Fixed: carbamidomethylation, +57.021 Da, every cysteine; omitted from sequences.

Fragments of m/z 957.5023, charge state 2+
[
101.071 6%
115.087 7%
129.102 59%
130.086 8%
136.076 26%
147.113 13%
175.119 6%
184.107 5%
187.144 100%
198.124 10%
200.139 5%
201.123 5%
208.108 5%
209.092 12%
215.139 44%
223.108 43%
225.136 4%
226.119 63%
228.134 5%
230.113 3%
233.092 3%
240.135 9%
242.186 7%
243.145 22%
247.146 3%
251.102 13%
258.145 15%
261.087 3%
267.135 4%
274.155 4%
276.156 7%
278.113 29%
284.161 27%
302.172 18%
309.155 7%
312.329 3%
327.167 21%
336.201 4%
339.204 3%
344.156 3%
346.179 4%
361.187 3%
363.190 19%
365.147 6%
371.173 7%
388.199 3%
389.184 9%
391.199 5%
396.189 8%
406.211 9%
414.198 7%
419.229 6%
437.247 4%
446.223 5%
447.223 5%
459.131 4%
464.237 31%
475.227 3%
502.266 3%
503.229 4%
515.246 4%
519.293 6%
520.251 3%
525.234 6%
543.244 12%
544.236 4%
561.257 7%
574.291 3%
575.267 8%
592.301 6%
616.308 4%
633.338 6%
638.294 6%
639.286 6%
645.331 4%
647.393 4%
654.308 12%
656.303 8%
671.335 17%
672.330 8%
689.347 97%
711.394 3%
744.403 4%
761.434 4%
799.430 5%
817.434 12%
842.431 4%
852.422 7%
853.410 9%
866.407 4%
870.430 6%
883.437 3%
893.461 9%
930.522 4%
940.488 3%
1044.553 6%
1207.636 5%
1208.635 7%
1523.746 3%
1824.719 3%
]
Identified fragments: 101.07 = imm Q, 129.10 = y1-H2O, 130.09 = y1-NH3, 136.08 = imm Y, 147.11 = y1, 187.14 = a2, 198.12 = int PQ-CO, 200.14 = int NL-CO, 201.12 = int LS, 215.14 = b2, 223.11 = int SY-CO, 226.12 = int PQ, 228.13 = int NL, 230.11 = int QT, 233.09 = int SY-H2O, 242.19 = int LK, 243.15 = int NK, 251.10 = int SY, 258.15 = y2-H2O, 276.16 = y2, 278.11 = int YN, 284.16 = b3-H2O, 302.17 = b3, 309.16 = int PQT-H2O, 327.17 = int PQT, 363.19 = y3, 365.15 = int SYN, 391.20 = int YNL, 406.21 = int YNK, 414.20 = int PQTS, 446.22 = y4-H2O, 447.22 = b4-H2O, 464.24 = y4, 519.29 = int KYNL, 520.25 = int NKYN, 543.24 = int PQTSE, 561.26 = b5-H2O, 574.29 = y5-H2O, 575.27 = y5-NH3, 592.30 = y5, 671.34 = y6-H2O, 672.33 = y6-NH3, 689.35 = y6, 799.43 = y7-H2O, 817.43 = y7, 852.42 = b7-H2O, 853.41 = b7-NH3, 870.43 = b7, 930.52 = y8, 1044.55 = y9, 1207.64 = y10, 1208.64 = b10-NH3
Sequence: TLSYNKYNLKPQTSEK [confident]
Modifications: none; Chemical formula: C85H136N22O28; Theoretical neutral mass: 1912.9894 Da; Error: +0.3 ppm; Share of listed intensity explained: 79%

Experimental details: Sample conditions: run type: standard. Fragmentation mode: HCD. These are synthetic peptides, not a digest.